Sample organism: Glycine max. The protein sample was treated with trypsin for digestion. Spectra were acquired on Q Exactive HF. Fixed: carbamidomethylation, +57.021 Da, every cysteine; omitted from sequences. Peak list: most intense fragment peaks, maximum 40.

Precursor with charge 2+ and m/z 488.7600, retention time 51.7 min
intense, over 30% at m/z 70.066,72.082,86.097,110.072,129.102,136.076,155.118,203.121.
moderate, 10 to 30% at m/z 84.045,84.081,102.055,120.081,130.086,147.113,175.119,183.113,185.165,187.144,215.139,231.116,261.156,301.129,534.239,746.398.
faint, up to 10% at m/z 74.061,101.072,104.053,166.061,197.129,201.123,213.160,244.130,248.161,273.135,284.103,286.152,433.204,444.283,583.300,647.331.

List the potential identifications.
VMVITGDNK
Match probability: 99%

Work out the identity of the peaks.
imm(V) (72.08), imm(T) (74.06), imm(K-17) (84.08), imm(L/I) (86.10), imm(M) (104.05), y1-18 (129.10), y1-17 (130.09), y1 (147.11), a2 (203.12), b2 (231.12), y2-17 (244.13), y2 (261.16), y4 (433.20), y6 (647.33), y7 (746.40)

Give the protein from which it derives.
P-type Ca(2+) transporter (LOC100800498, A0A0R0IZT6), residues 666 to 674; it is shared, with other genes numbering 3.

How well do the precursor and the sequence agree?
m/z calculated: 488.7602. Resulting error: -0.5 ppm.

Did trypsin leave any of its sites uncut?
Zero.